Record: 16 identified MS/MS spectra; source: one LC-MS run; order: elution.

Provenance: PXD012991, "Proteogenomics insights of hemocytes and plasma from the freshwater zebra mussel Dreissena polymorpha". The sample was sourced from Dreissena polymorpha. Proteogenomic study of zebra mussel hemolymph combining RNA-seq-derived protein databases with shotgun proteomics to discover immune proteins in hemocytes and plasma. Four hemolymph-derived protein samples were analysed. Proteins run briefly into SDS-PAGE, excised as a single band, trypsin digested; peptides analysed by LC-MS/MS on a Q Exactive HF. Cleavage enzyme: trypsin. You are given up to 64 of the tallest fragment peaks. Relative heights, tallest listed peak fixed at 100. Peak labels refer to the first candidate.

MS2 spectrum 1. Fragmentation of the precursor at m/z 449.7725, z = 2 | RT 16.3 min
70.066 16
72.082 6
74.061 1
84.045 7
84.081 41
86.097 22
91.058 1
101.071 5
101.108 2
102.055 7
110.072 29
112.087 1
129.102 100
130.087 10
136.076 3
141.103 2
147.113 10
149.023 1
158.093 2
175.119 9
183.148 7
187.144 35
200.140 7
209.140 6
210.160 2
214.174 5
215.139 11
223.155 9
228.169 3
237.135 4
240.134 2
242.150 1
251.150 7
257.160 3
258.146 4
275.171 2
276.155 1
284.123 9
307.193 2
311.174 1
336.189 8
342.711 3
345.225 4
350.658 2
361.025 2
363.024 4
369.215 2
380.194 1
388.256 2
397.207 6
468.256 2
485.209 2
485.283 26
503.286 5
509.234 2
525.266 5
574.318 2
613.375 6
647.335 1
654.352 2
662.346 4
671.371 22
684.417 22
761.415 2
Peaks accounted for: 147.113: y1 +K, 275.171: y2 +Q, 388.256: y3 +L, 503.286: y4 +D, 574.318: y5 +A, 671.371: y6 +P, 336.189: y6^2, 228.169: b2 +KV, 129.102: y1-18, 130.087: y1-17, 257.160: y2-18, 258.146: y2-17, 210.160: b2-18, 101.108: a1, 284.123: int PAD, 397.207: int PADL, 525.266: int PADLQ, 70.066: imm(P), 72.082: imm(V), 84.045: imm(Q-17), 84.081: imm(K-17), 86.097: imm(L/I), 101.071: imm(Q)
ID: KVPADLQK, 99%

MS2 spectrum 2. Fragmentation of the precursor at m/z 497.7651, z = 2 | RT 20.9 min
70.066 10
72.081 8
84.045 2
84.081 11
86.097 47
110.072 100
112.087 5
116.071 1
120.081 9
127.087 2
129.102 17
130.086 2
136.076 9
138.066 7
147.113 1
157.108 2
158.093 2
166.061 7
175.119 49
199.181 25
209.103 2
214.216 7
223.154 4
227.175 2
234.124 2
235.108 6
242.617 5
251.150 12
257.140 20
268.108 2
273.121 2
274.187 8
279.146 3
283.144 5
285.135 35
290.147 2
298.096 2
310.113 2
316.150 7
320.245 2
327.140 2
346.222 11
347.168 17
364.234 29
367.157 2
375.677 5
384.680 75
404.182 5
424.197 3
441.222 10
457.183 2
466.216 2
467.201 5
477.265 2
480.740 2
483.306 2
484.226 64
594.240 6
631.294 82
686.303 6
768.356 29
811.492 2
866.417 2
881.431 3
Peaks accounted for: 175.119: y1 +R, 290.147: y2 +D, 347.168: y3 +G, 484.226: y4 +H, 242.617: y4^2, 631.294: y5 +F, 316.150: y5^2, 768.356: y6 +H, 384.680: y6^2, 881.431: y7 +L, 441.222: y7^2, 227.175: b2 +LL, 364.234: b3 +H, 157.108: y1-18, 158.093: y1-17, 273.121: y2-17, 466.216: y4-18, 467.201: y4-17, 375.677: y6-18^2, 346.222: b3-18, 199.181: a2, 223.154: int LH-28, 251.150: int LH, 257.140: int HF-28, 285.135: int HF, 310.113: int HGD, 457.183: int FHGD, 86.097: imm(L/I), 110.072: imm(H), 112.087: imm(R-17), 120.081: imm(F)
ID: LLHFHGDR, 99%

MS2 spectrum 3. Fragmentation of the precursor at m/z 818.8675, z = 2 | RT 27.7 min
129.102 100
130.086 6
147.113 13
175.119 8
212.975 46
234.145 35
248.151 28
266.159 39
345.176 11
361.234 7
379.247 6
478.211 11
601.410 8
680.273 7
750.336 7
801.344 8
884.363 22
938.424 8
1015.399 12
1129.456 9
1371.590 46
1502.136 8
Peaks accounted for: 147.113: y1 +K, 234.145: y2 +S, 478.211: y4 +DE, 680.273: y6 +SD, 884.363: y8 +GF, 1015.399: y9 +M, 1129.456: y10 +N, 1371.590: y12 +LE, 750.336: y13^2 +K, 266.159: b2 +HK, 379.247: b3 +L, 129.102: y1-18, 130.086: y1-17, 345.176: y3-18, 248.151: b2-18, 361.234: b3-18
ID: HKLENMGFSDDESK, 99%

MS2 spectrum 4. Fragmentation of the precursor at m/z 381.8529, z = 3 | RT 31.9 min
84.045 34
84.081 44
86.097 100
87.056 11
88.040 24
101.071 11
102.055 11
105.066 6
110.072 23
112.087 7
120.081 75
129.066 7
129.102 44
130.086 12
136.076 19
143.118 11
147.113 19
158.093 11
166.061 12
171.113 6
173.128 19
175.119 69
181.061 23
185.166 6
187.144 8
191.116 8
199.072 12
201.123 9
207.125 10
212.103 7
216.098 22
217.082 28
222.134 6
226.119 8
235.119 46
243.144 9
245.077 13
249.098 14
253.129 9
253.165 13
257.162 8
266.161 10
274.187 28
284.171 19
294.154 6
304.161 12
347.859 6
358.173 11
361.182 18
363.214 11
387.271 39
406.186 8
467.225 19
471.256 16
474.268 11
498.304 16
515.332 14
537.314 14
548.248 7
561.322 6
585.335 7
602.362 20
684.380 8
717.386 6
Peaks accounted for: 147.113: y1 +K, 284.171: y2 +H, 191.116: y3^2 +P, 537.314: y5 +GV, 684.380: y6 +F, 245.077: b2 +DE, 129.102: y1-18, 130.086: y1-17, 266.161: y2-18, 363.214: y3-18, 88.040: a1, 217.082: a2, 84.045: imm(E-18), 84.081: imm(K-17), 87.056: imm(N), 102.055: imm(E), 110.072: imm(H), 120.081: imm(F)
ID: DETNFGVPHK, 99%

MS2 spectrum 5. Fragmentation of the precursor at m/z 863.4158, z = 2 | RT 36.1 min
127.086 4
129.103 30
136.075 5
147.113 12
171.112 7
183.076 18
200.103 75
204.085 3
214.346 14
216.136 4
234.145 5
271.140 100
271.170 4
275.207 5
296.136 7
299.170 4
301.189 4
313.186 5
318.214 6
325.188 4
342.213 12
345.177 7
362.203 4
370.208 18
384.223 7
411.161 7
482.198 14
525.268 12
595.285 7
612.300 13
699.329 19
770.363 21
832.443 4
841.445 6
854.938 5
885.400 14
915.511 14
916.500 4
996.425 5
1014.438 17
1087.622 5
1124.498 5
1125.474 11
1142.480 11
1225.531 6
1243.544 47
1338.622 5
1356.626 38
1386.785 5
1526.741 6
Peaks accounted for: 147.113: y1 +K, 234.145: y2 +S, 362.203: y3 +Q, 525.268: y4 +Y, 612.300: y5 +S, 699.329: y6 +S, 770.363: y7 +A, 885.400: y8 +D, 1014.438: y9 +E, 1243.544: y11 +TQ, 1356.626: y12 +L, 1526.741: y14 +AV, 200.103: b2 +AQ, 271.140: b3 +A, 370.208: b4 +V, 841.445: b8, 129.103: y1-18, 216.136: y2-18, 345.177: y3-17, 996.425: y9-18, 1125.474: y10-17, 1225.531: y11-18, 1338.622: y12-18, 183.076: b2-17, 342.213: a4, 171.112: int AV, 299.170: int QAV, 136.075: imm(Y)
ID: AQAVLTQEDASSYQSK, 99%

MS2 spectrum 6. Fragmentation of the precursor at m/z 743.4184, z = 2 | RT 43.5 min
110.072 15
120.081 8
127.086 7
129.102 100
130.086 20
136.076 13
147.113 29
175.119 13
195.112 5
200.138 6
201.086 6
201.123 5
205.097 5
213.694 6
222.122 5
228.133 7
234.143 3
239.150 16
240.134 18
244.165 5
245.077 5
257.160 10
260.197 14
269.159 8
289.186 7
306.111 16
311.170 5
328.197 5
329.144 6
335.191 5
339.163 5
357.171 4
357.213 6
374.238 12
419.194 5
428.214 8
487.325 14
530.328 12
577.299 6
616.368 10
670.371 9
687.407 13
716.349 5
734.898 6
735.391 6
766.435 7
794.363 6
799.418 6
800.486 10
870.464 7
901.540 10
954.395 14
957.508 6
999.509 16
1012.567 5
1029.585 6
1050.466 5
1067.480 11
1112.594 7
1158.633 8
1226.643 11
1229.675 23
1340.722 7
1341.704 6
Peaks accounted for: 147.113: y1 +K, 260.197: y2 +I, 374.238: y3 +N, 487.325: y4 +L, 616.368: y5 +E, 687.407: y6 +A, 800.486: y7 +L, 901.540: y8 +T, 1029.585: y9 +Q, 1158.633: y10 +E, 1229.675: y11 +A, 257.160: b2 +KQ, 328.197: b3 +A, 799.418: b7, 870.464: b8 +A, 999.509: b9 +E, 1112.594: b10 +L, 1226.643: b11 +N, 670.371: b12^2 +I, 129.102: y1-18, 130.086: y1-17, 357.213: y3-17, 1012.567: y9-17, 1340.722: y12-17, 239.150: b2-18, 240.134: b2-17, 311.170: b3-17, 734.898: p-17^2, 200.138: int LN-28, 201.086: int AE, 228.133: int LN, 329.144: int QAE, 428.214: int AELN
ID: KQAEQTLAELNIK, 99%

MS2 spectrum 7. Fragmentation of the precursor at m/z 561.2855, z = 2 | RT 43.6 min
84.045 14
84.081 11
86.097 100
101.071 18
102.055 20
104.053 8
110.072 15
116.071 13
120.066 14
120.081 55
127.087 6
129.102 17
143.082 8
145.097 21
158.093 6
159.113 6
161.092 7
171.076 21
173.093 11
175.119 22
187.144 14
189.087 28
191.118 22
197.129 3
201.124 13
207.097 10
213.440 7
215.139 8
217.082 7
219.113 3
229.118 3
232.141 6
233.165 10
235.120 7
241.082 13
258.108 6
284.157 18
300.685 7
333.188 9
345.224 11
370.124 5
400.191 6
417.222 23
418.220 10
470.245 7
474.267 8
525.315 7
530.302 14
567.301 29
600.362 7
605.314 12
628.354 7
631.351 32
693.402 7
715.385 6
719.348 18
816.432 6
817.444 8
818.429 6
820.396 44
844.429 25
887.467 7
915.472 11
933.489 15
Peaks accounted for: 175.119: y1 +R, 232.141: y2 +G, 345.224: y3 +I, 474.267: y4 +E, 719.348: y6 +NM, 820.396: y7 +T, 933.489: y8 +I, 189.087: b2 +ST, 158.093: y1-17, 915.472: y8-18, 171.076: b2-18, 284.157: b3-18, 161.092: a2, 84.045: imm(E-18), 86.097: imm(L/I), 102.055: imm(E), 104.053: imm(M)
ID: STITNMEIGR, 99%

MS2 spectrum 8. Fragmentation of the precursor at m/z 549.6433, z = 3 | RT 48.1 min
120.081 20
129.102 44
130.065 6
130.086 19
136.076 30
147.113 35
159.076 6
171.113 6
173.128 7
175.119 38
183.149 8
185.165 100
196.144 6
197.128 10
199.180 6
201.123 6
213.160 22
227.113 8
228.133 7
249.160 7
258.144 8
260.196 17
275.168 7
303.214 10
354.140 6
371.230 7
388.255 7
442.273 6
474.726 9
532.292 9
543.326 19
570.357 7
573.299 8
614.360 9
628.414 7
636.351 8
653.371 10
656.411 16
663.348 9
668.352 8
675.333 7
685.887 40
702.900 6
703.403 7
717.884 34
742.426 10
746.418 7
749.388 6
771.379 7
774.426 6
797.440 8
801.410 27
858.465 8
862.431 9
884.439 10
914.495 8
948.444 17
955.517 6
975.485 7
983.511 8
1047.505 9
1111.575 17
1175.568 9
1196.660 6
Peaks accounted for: 147.113: y1 +K, 260.196: y2 +I, 388.255: y3 +Q, 749.388: y6 +DM(ox)V, 668.352: y11^2, 717.884: y12^2 +V, 774.426: y13^2 +I, 213.160: b2 +VI, 656.411: b6, 129.102: y1-18, 130.086: y1-17, 371.230: y3-17, 570.357: y5-64, 636.351: y11-64^2, 685.887: y12-64^2, 742.426: y13-64^2, 185.165: a2, 628.414: a6
ID: VIVTRSEIDM(ox)VQIK, 99%

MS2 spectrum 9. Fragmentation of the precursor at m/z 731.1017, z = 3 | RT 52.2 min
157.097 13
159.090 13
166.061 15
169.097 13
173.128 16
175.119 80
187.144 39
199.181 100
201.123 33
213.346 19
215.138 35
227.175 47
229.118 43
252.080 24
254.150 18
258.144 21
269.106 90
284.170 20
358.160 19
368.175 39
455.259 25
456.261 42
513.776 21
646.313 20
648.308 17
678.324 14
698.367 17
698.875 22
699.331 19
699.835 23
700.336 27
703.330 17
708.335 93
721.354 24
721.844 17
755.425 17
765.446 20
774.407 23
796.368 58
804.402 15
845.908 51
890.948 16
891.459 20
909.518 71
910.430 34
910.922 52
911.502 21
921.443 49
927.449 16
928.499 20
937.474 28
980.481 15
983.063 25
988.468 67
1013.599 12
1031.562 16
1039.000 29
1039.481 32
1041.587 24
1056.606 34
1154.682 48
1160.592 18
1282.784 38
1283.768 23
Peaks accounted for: 284.170: y2 +HK, 909.518: y9, 455.259: y9^2, 983.063: y18^2, 227.175: b2 +IL, 928.499: b8, 1041.587: b9 +L, 1154.682: b10 +L, 1282.784: b11 +K, 199.181: a2, 1013.599: a9, 258.144: int ASV
ID: ILSTIDRELLKPSASVALHK, 90%

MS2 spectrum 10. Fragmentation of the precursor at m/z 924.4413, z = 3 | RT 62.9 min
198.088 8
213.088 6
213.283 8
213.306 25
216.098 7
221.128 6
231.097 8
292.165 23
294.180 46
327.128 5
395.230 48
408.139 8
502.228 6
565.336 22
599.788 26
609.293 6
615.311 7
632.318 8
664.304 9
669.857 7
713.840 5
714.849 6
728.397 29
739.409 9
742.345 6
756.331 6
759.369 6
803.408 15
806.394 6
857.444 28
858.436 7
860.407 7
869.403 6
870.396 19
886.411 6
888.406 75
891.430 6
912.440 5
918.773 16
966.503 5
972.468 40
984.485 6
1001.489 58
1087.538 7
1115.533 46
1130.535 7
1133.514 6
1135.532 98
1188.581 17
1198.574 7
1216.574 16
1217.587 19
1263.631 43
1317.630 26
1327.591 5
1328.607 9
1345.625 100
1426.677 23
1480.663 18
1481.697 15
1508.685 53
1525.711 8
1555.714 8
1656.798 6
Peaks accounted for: 294.180: y2 +FK, 395.230: y3 +T, 565.336: y5 +GL, 728.397: y6 +Y, 857.444: y7 +E, 972.468: y8 +D, 1135.532: y9 +Y, 1263.631: y10 +K, 632.318: y10^2, 1426.677: y11 +Y, 713.840: y11^2, 1555.714: y12 +E, 1656.798: y13 +T, 231.097: b2 +ET, 502.228: b4 +DR, 615.311: b5 +L, 759.369: b7 +SG, 888.406: b8 +E, 1001.489: b9 +L, 1115.533: b10 +N, 1216.574: b11 +T, 1345.625: b12 +E, 1508.685: b13 +Y, 213.088: b2-18, 742.345: b7-17, 870.396: b8-18, 1198.574: b11-18, 599.788: b11-18^2, 1328.607: b12-17, 664.304: b12-18^2, 891.430: b15-18^2, 860.407: a8, 1087.538: a10, 1188.581: a11, 1317.630: a12, 918.773: p-17^3, 198.088: int NT-18, 216.098: int NT, 292.165: int YK, 408.139: int YDE, 1217.587: b11+i
ID: ETDRLSGELNTEYKYDEYGLTFK, 99%

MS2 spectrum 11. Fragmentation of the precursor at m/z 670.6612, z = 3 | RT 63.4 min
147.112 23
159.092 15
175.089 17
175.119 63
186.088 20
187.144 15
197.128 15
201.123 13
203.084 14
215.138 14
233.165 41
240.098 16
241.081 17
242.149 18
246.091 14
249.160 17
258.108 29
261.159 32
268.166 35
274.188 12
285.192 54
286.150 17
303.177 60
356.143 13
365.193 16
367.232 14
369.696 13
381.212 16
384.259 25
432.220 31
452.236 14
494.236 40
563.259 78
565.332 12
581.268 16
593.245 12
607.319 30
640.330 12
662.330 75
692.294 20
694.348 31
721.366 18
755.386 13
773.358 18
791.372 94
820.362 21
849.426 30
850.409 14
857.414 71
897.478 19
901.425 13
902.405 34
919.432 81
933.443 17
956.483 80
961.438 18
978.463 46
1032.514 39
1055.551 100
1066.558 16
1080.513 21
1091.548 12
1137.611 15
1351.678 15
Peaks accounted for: 175.119: y1 +R, 303.177: y2 +Q, 432.220: y3 +E, 563.259: y4 +M, 662.330: y5 +V, 791.372: y6 +E, 919.432: y7 +Q, 1032.514: y8 +L, 365.193: b3 +LNH, 494.236: b4 +E, 607.319: b5 +L, 721.366: b6 +N, 849.426: b7 +Q, 978.463: b8 +E, 1091.548: b9 +L, 286.150: y2-17, 773.358: y6-18, 901.425: y7-18, 902.405: y7-17, 961.438: b8-17, 240.098: int QE-18, 242.149: int LQ, 258.108: int QE
ID: LNHELNQELQEVMEQR, 99%

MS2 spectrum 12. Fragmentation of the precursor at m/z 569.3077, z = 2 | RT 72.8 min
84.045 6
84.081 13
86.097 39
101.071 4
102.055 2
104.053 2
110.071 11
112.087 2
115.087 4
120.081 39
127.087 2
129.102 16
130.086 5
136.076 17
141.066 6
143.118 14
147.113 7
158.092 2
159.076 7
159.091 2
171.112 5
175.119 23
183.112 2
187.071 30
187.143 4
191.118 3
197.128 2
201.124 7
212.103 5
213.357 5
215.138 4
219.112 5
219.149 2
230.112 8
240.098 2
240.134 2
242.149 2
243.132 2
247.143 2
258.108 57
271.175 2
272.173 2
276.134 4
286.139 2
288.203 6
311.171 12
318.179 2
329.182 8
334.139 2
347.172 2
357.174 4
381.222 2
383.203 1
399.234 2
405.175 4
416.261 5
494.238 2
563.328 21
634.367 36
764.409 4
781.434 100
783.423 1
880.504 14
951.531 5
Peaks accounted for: 175.119: y1 +R, 288.203: y2 +L, 416.261: y3 +Q, 563.328: y4 +F, 634.367: y5 +A, 781.434: y6 +F, 880.504: y7 +V, 951.531: y8 +A, 187.071: b2 +AD, 258.108: b3 +A, 357.174: b4 +V, 158.092: y1-17, 271.175: y2-17, 399.234: y3-17, 764.409: y6-17, 240.098: b3-18, 159.076: a2, 230.112: a3, 329.182: a4, 143.118: int AV-28, 171.112: int AV, 191.118: int FA-28, 219.112: int FA, 219.149: int VF-28, 242.149: int QL, 247.143: int VF, 276.134: int FQ, 286.139: int DAV, 318.179: int AVF, 347.172: int AFQ, 494.238: int FAFQ, 84.045: imm(Q-17), 86.097: imm(L/I), 101.071: imm(Q), 112.087: imm(R-17), 120.081: imm(F)
ID: ADAVFAFQLR, 99%

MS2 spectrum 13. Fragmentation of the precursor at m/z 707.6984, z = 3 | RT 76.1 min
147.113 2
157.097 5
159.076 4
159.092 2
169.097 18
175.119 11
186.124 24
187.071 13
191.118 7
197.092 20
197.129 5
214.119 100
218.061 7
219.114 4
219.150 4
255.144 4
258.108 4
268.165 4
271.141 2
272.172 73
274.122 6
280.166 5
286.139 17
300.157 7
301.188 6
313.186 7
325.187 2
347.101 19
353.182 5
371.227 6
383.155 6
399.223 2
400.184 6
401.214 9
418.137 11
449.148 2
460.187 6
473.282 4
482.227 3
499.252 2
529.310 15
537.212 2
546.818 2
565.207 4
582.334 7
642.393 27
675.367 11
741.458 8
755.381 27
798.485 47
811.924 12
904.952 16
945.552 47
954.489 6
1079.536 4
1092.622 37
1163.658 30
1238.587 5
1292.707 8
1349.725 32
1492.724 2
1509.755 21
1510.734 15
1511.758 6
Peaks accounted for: 175.119: y1 +R, 272.172: y2 +P, 401.214: y3 +E, 529.310: y4 +K, 642.393: y5 +L, 741.458: y6 +V, 798.485: y7 +G, 945.552: y8 +F, 473.282: y8^2, 1092.622: y9 +F, 546.818: y9^2, 1163.658: y10 +A, 582.334: y10^2, 1292.707: y11 +E, 1349.725: y12 +G, 675.367: y12^2, 1509.755: y13 +C(cam), 755.381: y13^2, 811.924: y14^2 +I, 904.952: y16^2 +GE, 954.489: y17^2 +V, 214.119: b2 +VN, 313.186: b3 +V, 499.252: b5 +GE, 255.144: y2-17, 1492.724: y13-17, 197.092: b2-17, 353.182: b4-17, 482.227: b5-17, 186.124: a2, 157.097: int VG, 159.076: int GE-28, 187.071: int GE, 191.118: int AF-28, 218.061: int C(cam)G, 219.114: int AF, 258.108: int GEA, 271.141: int NVG, 274.122: int IC(cam), 286.139: int VGE, 300.157: int GEI, 347.101: int C(cam)GE, 371.227: int LKE, 399.223: int VGEI, 400.184: int NVGE, 418.137: int C(cam)GEA, 460.187: int GEIC(cam)
ID: VNVGEIC(cam)GEAFFGVLKEPR, 99%

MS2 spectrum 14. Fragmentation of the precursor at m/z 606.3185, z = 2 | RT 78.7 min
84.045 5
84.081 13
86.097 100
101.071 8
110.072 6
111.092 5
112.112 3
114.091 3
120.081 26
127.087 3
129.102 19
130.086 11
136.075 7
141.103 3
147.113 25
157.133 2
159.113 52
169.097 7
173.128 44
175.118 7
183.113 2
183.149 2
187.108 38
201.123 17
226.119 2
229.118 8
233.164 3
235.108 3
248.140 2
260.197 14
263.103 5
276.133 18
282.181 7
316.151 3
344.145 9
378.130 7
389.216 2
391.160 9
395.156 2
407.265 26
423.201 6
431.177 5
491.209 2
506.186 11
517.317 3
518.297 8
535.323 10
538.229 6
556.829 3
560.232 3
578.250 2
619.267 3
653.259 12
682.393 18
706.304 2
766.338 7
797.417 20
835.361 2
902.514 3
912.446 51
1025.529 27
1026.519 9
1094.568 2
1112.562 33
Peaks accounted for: 147.113: y1 +K, 260.197: y2 +L, 407.265: y3 +F, 535.323: y4 +Q, 682.393: y5 +F, 797.417: y6 +D, 912.446: y7 +D, 1025.529: y8 +L, 1112.562: y9 +S, 187.108: b2 +VS, 129.102: y1-18, 130.086: y1-17, 517.317: y4-18, 518.297: y4-17, 169.097: b2-18, 282.181: b3-18, 159.113: a2, 173.128: int SL-28, 183.113: int SL-18, 201.123: int SL, 229.118: int LD, 235.108: int DF-28, 248.140: int FQ-28, 263.103: int DF, 276.133: int FQ, 316.151: int SLD, 344.145: int LDD, 378.130: int DDF, 389.216: int QFL, 391.160: int DFQ, 423.201: int FQF, 431.177: int SLDD, 506.186: int DDFQ, 538.229: int DFQF, 84.045: imm(Q-17), 84.081: imm(K-17), 86.097: imm(L/I), 101.071: imm(Q), 120.081: imm(F)
ID: VSLDDFQFLK, 99%

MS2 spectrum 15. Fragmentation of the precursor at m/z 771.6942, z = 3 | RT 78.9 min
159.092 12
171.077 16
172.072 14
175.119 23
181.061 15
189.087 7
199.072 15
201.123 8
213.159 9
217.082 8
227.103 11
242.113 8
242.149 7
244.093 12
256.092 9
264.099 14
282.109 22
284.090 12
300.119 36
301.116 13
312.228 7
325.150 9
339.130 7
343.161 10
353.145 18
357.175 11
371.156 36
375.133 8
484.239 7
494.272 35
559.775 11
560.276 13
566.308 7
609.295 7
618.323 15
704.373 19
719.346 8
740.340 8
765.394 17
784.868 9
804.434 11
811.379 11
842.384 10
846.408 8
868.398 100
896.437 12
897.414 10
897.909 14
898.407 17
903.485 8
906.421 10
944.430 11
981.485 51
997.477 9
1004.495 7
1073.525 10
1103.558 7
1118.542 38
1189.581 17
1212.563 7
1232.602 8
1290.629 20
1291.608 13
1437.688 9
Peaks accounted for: 175.119: y1 +R, 494.272: y4 +TFA, 609.295: y5 +D, 740.340: y6 +M, 811.379: y7 +A, 868.398: y8 +G, 981.485: y9 +I, 1118.542: y10 +H, 559.775: y10^2, 1189.581: y11 +A, 1290.629: y12 +T, 1437.688: y13 +F, 719.346: y13^2, 784.868: y14^2 +M, 842.384: y15^2 +D, 906.421: y16^2 +Q, 217.082: b2 +ES, 897.414: y16-18^2, 897.909: y16-17^2, 199.072: b2-18, 300.119: b3-18, 371.156: b4-18, 484.239: b5-18, 189.087: a2, 242.149: int LQ, 244.093: int QD, 357.175: int LQD, 375.133: int QDM, 560.276: y10^2+i, 898.407: y16-17^2+i
ID: ESTALQDMFTAHIGAMDTFAR, 99%
Probable co-eluting peptide: KDLYANVVLSGGTTMFSGIADR (3+), giving 618.323: y6, 765.394: y7, 997.477: y9, 1212.563: y12

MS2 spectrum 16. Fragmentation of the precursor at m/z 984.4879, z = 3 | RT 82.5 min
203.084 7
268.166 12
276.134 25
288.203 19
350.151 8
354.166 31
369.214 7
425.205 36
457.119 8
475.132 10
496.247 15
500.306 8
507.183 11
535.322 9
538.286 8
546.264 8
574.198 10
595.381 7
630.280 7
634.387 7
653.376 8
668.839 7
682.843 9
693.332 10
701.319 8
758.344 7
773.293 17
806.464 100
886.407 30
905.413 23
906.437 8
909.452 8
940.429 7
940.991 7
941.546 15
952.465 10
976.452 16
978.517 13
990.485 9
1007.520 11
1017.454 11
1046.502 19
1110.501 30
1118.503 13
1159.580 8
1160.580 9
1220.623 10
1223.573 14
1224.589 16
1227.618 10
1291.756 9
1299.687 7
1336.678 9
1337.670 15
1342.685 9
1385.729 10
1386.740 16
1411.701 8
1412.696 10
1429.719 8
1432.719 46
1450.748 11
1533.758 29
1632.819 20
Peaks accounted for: 288.203: y2 +LR, 806.464: y7, 978.517: y9 +GD, 1220.623: y11 +EL, 1432.719: y13 +PD, 1533.758: y14 +T, 1632.819: y15 +V, 203.084: b2 +AM, 350.151: b3 +F, 268.166: int PLG, 535.322: int PLGPAV
ID: AMFQFC(cam)PLGPAVVTPDELGDPHNLGLR, 90%